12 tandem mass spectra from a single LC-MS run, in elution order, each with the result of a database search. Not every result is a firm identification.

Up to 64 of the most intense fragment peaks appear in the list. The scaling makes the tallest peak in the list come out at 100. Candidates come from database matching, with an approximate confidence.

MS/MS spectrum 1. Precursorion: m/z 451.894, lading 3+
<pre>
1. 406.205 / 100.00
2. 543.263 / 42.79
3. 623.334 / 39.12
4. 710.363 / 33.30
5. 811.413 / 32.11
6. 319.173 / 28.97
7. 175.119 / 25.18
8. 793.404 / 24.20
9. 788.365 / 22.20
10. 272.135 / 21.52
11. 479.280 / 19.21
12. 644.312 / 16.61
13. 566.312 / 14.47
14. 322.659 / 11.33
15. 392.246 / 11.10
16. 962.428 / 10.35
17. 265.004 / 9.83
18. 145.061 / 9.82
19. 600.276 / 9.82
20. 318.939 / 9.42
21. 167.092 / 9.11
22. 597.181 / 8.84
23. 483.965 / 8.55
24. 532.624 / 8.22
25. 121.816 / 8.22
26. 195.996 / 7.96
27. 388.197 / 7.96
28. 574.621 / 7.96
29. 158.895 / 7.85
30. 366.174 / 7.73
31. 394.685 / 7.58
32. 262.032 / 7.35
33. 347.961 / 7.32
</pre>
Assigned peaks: 175.119 -> y1; 319.173 -> y3; 406.205 -> y4; 543.263 -> y5; 272.135 -> y5++; 644.312 -> y6; 322.659 -> y6++; 366.174 -> y7++; 788.365 -> y8; 394.685 -> y8++; 962.428 -> y10; 392.246 -> b1; 479.280 -> b2; 566.312 -> b3; 623.334 -> b4; 710.363 -> b5; 811.413 -> b6; 388.197 -> y4-H2O; 793.404 -> b6-H2O; 145.061 -> int. SG
Rank 1: [TMTpro]-SSSGSTHSGSR
Est. probability: 0.99
Could also be: n/a

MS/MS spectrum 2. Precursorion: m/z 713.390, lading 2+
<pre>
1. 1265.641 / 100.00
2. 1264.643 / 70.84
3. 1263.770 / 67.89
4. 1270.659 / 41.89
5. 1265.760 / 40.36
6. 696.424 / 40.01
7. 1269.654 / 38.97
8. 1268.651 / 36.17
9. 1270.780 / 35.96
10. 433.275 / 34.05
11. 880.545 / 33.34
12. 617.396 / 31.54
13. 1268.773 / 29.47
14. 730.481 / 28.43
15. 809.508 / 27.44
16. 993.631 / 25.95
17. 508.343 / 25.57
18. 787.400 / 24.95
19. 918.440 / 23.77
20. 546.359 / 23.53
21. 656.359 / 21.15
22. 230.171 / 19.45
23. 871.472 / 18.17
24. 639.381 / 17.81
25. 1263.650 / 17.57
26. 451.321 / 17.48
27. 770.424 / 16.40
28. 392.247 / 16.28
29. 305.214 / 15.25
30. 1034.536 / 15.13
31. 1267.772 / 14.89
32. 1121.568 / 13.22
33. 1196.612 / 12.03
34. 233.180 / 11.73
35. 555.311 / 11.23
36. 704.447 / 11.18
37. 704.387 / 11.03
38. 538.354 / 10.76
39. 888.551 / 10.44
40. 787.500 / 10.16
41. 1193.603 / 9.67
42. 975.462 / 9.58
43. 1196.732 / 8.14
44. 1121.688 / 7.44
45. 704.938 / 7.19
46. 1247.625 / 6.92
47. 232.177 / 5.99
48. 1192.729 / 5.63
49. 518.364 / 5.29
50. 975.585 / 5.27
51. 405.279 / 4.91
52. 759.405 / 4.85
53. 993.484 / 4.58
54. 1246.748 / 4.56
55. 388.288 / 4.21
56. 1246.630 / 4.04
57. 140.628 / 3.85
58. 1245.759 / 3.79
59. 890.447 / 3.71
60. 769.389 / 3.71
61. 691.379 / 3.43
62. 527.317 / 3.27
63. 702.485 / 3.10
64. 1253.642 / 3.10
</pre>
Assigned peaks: 451.321 -> y1; 508.343 -> y2; 639.381 -> y3; 770.424 -> y4; 871.472 -> y5; 1034.536 -> y6; 392.247 -> b1; 555.311 -> b2; 656.359 -> b3; 787.400 -> b4; 918.440 -> b5; 975.462 -> b6; 769.389 -> b4-H2O; 527.317 -> a2; 759.405 -> a4; 890.447 -> a5; 704.387 -> parent-H2O++; 305.214 -> tag ion
Rank 1: [TMTpro]-SYTMMGK[TMTpro]
Est. probability: 0.99
Could also be: n/a

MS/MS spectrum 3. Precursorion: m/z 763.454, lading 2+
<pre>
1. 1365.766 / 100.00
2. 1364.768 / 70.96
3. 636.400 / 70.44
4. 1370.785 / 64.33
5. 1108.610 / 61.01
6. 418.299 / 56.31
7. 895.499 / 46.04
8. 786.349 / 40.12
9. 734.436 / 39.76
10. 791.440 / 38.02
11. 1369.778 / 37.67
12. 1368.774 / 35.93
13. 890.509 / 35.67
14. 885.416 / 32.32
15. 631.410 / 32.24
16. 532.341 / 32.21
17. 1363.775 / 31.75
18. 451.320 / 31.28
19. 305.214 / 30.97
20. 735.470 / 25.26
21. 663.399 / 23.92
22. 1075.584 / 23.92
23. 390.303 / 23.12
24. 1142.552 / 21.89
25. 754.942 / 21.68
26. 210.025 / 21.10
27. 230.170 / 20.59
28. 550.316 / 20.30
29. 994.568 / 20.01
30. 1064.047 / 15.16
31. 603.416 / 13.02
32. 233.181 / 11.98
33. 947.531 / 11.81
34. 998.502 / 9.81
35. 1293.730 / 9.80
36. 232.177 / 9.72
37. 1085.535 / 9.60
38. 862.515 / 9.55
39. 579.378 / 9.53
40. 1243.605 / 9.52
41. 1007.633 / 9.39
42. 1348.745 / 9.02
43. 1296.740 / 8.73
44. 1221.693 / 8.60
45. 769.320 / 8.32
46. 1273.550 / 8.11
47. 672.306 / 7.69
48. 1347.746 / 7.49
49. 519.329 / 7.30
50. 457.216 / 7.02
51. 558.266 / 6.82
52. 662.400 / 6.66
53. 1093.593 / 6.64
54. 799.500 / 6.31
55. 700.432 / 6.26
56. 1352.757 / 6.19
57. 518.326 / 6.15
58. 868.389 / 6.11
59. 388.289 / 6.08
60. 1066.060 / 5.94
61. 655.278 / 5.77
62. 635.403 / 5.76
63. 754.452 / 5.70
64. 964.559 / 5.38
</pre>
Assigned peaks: 451.320 -> y1; 579.378 -> y2; 636.400 -> y3; 735.470 -> y4; 895.499 -> y5; 994.568 -> y6; 1108.610 -> y7; 418.299 -> b1; 532.341 -> b2; 631.410 -> b3; 791.440 -> b4; 890.509 -> b5; 947.531 -> b6; 1075.584 -> b7; 390.303 -> a1; 603.416 -> a3; 862.515 -> a5; 754.452 -> parent-H2O++; 754.942 -> parent-NH3++; 305.214 -> tag ion
Rank 1: [TMTpro]-INVC[Carbamidomethyl]VGQK[TMTpro]
Est. probability: 0.99
Could also be: n/a

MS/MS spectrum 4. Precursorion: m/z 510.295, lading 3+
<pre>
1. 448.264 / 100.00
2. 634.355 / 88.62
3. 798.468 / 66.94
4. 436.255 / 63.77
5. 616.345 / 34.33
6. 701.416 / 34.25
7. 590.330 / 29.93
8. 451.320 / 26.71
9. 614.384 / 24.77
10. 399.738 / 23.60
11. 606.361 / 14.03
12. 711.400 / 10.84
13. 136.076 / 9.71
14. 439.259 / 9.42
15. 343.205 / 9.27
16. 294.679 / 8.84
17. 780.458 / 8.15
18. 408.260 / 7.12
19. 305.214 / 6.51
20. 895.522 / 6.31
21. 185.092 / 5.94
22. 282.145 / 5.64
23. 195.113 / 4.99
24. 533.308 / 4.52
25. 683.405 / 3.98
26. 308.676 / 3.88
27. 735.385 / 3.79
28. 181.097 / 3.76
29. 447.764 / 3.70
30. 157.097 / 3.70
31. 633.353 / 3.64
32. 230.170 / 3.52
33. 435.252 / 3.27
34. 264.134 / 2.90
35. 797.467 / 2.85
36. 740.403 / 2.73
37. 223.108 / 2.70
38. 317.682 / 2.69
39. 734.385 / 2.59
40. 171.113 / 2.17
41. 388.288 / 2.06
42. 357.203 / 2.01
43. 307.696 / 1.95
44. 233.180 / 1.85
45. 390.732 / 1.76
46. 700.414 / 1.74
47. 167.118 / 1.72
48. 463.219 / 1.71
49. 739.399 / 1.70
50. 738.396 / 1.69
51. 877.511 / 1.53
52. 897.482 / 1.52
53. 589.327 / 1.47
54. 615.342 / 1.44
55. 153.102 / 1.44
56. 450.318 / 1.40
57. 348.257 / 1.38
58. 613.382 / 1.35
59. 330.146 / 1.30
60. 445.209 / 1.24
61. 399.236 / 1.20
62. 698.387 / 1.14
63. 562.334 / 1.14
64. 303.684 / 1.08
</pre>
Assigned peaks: 451.320 -> y1; 614.384 -> y2; 307.696 -> y2++; 701.416 -> y3; 798.468 -> y4; 399.738 -> y4++; 895.522 -> y5; 448.264 -> y5++; 436.255 -> b1; 533.308 -> b2; 634.355 -> b3; 683.405 -> y3-H2O; 780.458 -> y4-H2O; 390.732 -> y4-H2O++; 877.511 -> y5-H2O; 439.259 -> y5-H2O++; 616.345 -> b3-H2O; 897.482 -> b6-H2O; 408.260 -> a1; 606.361 -> a3; 157.097 -> int. PS-CO; 167.118 -> int. PP-CO; 185.092 -> int. PS; 195.113 -> int. PP; 264.134 -> int. PPS-H2O; 282.145 -> int. PPS; 445.209 -> int. PPSY; 136.076 -> immonium Y; 305.214 -> tag ion
Rank 1: [TMTpro]-MPTPPSYK[TMTpro]
Est. probability: 0.99
Could also be: n/a

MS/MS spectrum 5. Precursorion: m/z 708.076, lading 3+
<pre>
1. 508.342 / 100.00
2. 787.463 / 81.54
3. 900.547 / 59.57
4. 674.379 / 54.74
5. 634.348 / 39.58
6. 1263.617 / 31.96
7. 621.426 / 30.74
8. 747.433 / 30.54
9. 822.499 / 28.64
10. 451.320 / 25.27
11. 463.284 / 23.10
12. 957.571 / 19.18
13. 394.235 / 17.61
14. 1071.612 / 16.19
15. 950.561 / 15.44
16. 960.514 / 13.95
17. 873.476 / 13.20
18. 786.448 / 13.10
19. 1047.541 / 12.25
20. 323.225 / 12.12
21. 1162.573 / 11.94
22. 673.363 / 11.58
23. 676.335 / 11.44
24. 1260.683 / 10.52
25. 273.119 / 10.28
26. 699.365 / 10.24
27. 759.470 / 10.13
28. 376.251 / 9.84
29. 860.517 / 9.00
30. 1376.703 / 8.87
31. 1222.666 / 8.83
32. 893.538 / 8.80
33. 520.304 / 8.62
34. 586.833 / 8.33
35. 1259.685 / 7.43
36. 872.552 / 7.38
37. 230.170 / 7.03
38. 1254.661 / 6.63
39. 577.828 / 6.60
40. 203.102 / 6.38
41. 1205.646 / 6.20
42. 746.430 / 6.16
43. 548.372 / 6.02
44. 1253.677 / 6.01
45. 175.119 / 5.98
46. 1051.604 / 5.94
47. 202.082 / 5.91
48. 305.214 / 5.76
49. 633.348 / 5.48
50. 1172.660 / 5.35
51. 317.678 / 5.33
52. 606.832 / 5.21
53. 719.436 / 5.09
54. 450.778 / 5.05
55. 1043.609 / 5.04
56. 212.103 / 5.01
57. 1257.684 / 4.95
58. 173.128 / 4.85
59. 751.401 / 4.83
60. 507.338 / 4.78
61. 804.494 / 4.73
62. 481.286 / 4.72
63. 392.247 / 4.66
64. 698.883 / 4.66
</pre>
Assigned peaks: 451.320 -> y1; 508.342 -> y2; 621.426 -> y3; 822.499 -> y5; 893.538 -> y6; 950.561 -> y7; 1051.604 -> y8; 1222.666 -> y10; 376.251 -> b1; 463.284 -> b2; 674.379 -> b4; 787.463 -> b5; 900.547 -> b6; 957.571 -> b7; 1071.612 -> b8; 1172.660 -> b9; 804.494 -> y5-H2O; 1205.646 -> y10-NH3; 759.470 -> a5; 872.552 -> a6; 202.082 -> int. NS; 212.103 -> int. PN; 273.119 -> int. GNT; 305.214 -> tag ion
Rank 1: [TMTpro]-ASPNLIGNTGANSLGK[TMTpro]
Est. probability: 0.99
Could also be: n/a

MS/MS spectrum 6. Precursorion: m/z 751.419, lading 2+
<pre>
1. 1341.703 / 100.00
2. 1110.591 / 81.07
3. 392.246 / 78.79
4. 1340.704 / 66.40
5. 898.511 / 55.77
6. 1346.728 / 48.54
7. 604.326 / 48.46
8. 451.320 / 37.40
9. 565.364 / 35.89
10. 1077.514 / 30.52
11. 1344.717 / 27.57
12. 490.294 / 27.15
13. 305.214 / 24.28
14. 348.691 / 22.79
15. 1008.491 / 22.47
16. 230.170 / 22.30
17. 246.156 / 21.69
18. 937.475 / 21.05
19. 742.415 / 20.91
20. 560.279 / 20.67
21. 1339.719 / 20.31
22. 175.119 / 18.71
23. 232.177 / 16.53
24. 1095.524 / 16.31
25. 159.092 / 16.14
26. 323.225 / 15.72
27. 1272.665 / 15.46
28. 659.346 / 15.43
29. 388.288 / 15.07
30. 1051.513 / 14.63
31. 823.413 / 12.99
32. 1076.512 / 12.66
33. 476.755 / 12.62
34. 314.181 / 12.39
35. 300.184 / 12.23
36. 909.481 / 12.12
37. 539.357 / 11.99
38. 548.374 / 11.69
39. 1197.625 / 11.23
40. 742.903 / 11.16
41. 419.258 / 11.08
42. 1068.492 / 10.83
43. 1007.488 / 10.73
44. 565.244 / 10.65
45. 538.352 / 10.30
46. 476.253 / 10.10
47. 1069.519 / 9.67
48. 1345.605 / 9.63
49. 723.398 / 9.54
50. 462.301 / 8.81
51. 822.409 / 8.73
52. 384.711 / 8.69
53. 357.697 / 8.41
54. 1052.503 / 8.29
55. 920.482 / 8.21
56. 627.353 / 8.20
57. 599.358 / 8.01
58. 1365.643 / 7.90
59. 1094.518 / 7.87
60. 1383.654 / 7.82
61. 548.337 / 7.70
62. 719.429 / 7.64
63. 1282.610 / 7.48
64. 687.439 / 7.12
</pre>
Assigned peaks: 451.320 -> y1; 565.364 -> y2; 898.511 -> y4; 1110.591 -> y6; 392.246 -> b1; 604.326 -> b3; 937.475 -> b5; 1051.513 -> b6; 548.337 -> y2-NH3; 909.481 -> a5; 742.415 -> parent-H2O++; 742.903 -> parent-NH3++; 159.092 -> immonium W; 305.214 -> tag ion
Rank 1: [TMTpro]-SPDFWNK[TMTpro]
Est. probability: 0.70
Could also be: another sequence or form, 0.30

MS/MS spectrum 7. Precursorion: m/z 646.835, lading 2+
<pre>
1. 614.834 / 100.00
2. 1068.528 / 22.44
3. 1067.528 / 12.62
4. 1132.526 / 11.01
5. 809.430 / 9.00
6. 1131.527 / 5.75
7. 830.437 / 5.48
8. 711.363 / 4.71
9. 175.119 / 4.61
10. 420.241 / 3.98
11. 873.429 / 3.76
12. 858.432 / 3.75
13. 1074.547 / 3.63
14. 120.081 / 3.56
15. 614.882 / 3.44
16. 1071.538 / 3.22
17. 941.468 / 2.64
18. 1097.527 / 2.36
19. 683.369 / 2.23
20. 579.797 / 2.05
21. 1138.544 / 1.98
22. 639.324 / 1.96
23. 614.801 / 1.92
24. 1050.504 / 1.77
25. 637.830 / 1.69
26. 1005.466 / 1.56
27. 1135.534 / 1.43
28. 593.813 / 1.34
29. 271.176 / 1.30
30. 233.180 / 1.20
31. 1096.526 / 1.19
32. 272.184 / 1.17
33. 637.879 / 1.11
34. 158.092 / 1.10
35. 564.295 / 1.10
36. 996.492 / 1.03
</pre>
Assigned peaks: 175.119 -> y1; 873.429 -> y7; 420.241 -> b1; 564.295 -> b3; 711.363 -> b4; 858.432 -> b5; 1005.466 -> b6; 158.092 -> y1-NH3; 271.176 -> y2-NH3; 809.430 -> y7-CH4SO; 941.468 -> b6-CH4SO; 683.369 -> a4; 830.437 -> a5; 614.834 -> parent-CH4SO++; 637.830 -> parent-H2O++; 120.081 -> immonium F
Rank 1: [TMTpro]-DSGFFM[Oxidation]LR
Est. probability: 0.90
Could also be: n/a

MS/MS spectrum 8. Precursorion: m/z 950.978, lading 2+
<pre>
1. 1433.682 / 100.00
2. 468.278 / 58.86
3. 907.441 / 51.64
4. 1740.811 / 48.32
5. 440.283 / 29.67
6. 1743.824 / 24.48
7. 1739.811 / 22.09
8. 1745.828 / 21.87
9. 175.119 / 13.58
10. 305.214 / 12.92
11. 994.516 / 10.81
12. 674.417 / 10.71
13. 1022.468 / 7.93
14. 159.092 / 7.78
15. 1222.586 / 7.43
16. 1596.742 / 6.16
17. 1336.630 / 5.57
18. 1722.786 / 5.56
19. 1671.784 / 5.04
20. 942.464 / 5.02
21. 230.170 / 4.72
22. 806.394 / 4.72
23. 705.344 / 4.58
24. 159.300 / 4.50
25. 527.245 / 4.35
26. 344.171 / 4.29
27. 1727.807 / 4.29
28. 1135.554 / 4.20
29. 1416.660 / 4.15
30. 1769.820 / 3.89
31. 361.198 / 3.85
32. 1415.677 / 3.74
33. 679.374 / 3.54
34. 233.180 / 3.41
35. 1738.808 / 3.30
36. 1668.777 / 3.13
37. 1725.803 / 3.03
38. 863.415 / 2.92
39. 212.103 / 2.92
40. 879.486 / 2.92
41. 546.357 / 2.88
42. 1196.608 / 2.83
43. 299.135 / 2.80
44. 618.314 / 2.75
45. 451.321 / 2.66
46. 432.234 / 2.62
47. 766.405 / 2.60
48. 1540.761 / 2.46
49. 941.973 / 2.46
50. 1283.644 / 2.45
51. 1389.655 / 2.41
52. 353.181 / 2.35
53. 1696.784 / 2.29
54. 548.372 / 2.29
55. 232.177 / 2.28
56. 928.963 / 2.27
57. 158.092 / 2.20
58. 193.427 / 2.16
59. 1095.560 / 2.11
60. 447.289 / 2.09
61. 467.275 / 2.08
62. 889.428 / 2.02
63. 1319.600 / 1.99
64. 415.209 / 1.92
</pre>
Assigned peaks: 175.119 -> y1; 361.198 -> y2; 432.234 -> y3; 618.314 -> y4; 705.344 -> y5; 806.394 -> y6; 907.441 -> y7; 1022.468 -> y8; 1135.554 -> y9; 1222.586 -> y10; 1336.630 -> y11; 1433.682 -> y12; 468.278 -> b1; 679.374 -> b3; 766.405 -> b4; 879.486 -> b5; 994.516 -> b6; 1095.560 -> b7; 1196.608 -> b8; 1283.644 -> b9; 1540.761 -> b11; 158.092 -> y1-NH3; 344.171 -> y2-NH3; 415.209 -> y3-NH3; 889.428 -> y7-H2O; 1319.600 -> y11-NH3; 1415.677 -> y12-H2O; 1416.660 -> y12-NH3; 440.283 -> a1; 941.973 -> parent-H2O++; 942.464 -> parent-NH3++; 212.103 -> int. PN; 299.135 -> int. PNS; 527.245 -> int. PNSLD; 159.092 -> immonium W; 305.214 -> tag ion
Rank 1: [TMTpro]-YPNSLDTTSWAWR
Est. probability: 0.99
Could also be: n/a

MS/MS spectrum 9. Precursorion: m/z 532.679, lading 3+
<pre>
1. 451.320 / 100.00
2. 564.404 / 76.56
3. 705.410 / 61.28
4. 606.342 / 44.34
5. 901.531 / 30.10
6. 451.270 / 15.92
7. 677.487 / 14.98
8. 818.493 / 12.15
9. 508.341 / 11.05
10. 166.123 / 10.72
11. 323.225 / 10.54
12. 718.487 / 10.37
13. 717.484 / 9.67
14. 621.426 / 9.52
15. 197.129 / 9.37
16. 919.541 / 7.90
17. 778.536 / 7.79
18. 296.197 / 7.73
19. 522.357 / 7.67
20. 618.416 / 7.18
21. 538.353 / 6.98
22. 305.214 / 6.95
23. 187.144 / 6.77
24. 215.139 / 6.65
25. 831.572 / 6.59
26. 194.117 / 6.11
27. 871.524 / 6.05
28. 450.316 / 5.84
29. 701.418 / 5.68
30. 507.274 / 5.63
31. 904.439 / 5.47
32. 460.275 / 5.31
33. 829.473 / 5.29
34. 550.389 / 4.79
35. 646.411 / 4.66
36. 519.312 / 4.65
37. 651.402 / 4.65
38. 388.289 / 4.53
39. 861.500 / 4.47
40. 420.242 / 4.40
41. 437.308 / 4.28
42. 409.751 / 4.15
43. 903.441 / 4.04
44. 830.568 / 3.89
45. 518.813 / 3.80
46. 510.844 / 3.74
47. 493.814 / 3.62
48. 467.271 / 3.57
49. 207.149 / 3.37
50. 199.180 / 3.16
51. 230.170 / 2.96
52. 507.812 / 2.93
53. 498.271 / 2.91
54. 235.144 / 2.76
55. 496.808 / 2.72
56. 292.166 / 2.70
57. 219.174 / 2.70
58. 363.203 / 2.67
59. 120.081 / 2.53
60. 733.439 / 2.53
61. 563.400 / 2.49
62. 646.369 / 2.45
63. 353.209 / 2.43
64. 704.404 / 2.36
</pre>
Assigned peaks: 451.320 -> y1; 564.404 -> y2; 677.487 -> y3; 778.536 -> y4; 420.242 -> b1; 507.274 -> b2; 606.342 -> b3; 705.410 -> b4; 818.493 -> b5; 919.541 -> b6; 437.308 -> y5-H2O++; 901.531 -> b6-H2O; 187.144 -> int. LT-CO; 197.129 -> int. LT-H2O; 215.139 -> int. LT; 305.214 -> tag ion
Rank 1: [TMTpro]-DSVVLTLLK[TMTpro]
Est. probability: 0.99
Could also be: n/a

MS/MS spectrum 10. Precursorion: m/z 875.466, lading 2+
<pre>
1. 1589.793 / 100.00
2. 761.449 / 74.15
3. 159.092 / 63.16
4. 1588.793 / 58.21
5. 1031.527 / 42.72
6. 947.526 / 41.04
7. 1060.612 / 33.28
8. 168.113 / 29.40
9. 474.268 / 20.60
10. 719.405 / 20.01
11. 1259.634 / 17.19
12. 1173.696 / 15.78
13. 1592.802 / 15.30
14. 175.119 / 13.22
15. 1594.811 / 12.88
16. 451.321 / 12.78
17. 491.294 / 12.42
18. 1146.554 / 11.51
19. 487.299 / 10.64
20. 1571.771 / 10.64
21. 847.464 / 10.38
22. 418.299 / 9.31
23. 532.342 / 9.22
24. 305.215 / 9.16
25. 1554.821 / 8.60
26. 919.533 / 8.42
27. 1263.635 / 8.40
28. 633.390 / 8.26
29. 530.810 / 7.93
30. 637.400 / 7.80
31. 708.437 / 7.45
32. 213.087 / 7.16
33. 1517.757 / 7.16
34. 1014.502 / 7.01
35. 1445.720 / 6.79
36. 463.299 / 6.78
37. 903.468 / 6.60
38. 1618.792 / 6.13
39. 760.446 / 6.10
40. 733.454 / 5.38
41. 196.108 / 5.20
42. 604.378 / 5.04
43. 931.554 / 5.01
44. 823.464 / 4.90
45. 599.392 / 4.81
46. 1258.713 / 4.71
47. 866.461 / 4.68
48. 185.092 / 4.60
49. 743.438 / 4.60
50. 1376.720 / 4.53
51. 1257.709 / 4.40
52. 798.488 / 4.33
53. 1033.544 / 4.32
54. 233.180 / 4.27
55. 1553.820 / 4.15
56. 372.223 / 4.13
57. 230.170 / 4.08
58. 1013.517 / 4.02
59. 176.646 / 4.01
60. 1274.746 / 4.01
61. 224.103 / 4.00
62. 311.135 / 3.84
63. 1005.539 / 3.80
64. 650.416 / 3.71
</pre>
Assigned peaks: 175.119 -> y1; 487.299 -> y4; 903.468 -> y7; 1031.527 -> y8; 1146.554 -> y9; 1259.634 -> y10; 491.294 -> b1; 604.378 -> b2; 719.405 -> b3; 847.464 -> b4; 1033.544 -> b5; 1263.635 -> b7; 1376.720 -> b8; 1013.517 -> y8-H2O; 1014.502 -> y8-NH3; 463.299 -> a1; 866.461 -> parent-H2O++; 159.092 -> immonium W; 305.215 -> tag ion
Rank 1: [TMTpro]-WLDQWTELAQR
Est. probability: 0.99
Could also be: n/a

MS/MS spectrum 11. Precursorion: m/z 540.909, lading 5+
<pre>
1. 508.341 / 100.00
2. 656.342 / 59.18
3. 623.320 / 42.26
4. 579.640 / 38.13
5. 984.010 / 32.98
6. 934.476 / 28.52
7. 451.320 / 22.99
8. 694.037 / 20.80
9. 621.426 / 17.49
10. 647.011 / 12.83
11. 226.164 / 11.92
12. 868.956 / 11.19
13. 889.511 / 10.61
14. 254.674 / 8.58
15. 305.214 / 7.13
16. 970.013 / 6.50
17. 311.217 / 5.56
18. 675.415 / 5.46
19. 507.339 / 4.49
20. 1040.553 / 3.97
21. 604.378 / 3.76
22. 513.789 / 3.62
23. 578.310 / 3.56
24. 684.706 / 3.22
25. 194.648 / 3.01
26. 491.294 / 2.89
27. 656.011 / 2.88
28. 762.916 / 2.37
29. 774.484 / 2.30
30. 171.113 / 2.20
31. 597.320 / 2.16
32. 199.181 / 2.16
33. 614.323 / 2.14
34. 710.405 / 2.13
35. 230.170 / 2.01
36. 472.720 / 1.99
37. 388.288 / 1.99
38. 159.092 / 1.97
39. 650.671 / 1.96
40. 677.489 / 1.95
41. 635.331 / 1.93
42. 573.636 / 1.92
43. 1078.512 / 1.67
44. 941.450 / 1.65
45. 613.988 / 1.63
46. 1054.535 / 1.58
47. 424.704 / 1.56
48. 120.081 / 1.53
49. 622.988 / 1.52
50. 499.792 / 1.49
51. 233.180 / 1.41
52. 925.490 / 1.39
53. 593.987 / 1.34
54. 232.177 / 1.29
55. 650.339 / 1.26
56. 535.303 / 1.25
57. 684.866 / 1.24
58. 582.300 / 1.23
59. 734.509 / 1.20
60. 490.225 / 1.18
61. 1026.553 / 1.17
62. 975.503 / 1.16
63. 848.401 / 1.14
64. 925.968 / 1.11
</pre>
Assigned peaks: 451.320 -> y1; 226.164 -> y1++; 508.341 -> y2; 254.674 -> y2++; 621.426 -> y3; 311.217 -> y3++; 734.509 -> y4; 491.294 -> b1; 604.378 -> b2; 675.415 -> b3; 774.484 -> b4; 889.511 -> b5; 513.789 -> b6++; 578.310 -> b7++; 635.331 -> b8++; 684.866 -> b9++; 762.916 -> b10++; 868.956 -> b12++; 579.640 -> b12+++; 934.476 -> b13++; 623.320 -> b13+++; 984.010 -> b14++; 656.342 -> b14+++; 1040.553 -> b15++; 694.037 -> b15+++; 925.968 -> b13-NH3++; 975.503 -> b14-NH3++; 171.113 -> int. AV; 159.092 -> immonium W; 305.214 -> tag ion
Rank 1: [TMTpro]-WLAVDHENVRPDMVLLGK[TMTpro]
Est. probability: 0.99
Could also be: n/a

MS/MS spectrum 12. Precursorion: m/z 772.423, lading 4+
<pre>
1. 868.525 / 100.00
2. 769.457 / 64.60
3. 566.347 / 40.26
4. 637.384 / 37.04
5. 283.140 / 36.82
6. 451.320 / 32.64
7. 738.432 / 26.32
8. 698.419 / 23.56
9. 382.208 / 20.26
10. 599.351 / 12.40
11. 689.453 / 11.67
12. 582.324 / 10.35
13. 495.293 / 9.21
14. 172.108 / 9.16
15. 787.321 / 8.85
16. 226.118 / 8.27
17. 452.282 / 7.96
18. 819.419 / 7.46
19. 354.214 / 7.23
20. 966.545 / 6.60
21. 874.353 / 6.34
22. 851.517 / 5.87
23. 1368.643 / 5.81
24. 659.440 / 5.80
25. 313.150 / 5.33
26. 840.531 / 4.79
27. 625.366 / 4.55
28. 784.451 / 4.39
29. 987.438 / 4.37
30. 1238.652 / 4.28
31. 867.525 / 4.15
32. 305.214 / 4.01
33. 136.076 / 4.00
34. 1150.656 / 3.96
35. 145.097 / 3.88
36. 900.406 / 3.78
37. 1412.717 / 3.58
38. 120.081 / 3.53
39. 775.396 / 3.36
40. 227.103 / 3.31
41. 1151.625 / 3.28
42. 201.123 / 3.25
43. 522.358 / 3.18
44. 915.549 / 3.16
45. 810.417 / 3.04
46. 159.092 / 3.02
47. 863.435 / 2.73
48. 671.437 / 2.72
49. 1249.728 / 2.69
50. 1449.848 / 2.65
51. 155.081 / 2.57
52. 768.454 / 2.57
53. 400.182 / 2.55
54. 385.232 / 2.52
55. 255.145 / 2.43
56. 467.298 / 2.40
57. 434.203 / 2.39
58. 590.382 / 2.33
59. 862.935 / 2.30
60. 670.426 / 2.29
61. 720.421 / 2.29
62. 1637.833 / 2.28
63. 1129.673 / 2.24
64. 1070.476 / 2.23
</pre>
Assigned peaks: 451.320 -> y1; 566.347 -> y2; 637.384 -> y3; 738.432 -> y4; 851.517 -> y5; 966.545 -> y6; 1151.625 -> y9; 1238.652 -> y10; 1412.717 -> y12; 1637.833 -> y14; 819.419 -> y14++; 862.935 -> y15++; 452.282 -> b1; 599.351 -> b2; 698.419 -> b3; 769.457 -> b4; 868.525 -> b5; 1150.656 -> b8; 1249.728 -> b9; 1449.848 -> b11; 720.421 -> y4-H2O; 810.417 -> y14-H2O++; 670.426 -> a3; 840.531 -> a5; 155.081 -> int. PG; 201.123 -> int. IS; 226.118 -> int. PQ; 283.140 -> int. PGQ; 313.150 -> int. SPQ; 382.208 -> int. VPGQ; 400.182 -> int. SPQS; 495.293 -> int. PGQVI; 582.324 -> int. PGQVIS; 120.081 -> immonium F; 305.214 -> tag ion; 863.435 -> y15++ isotope
Rank 1: [TMTpro]-FFVAVPGQVISPQSSSGGADLTADK[TMTpro]
Est. probability: 0.99
Could also be: n/a

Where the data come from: Sample origin: Mus musculus. Streptavidin bead enrichment of biotinylated proteins, on-bead trypsin digestion, TMTpro labelling, pooling, high-pH reversed-phase fractionation (6 or 12 fractions); nanoLC on Accucore C18 with FAIMS on Orbitrap Exploris 480 or Ascend, HCD MS2. Experimental condition: extract: streptavidin-enriched biotinylated proteins; fraction: fraction 9. Proteolysis was carried out with trypsin. Fragmentation type: HCD.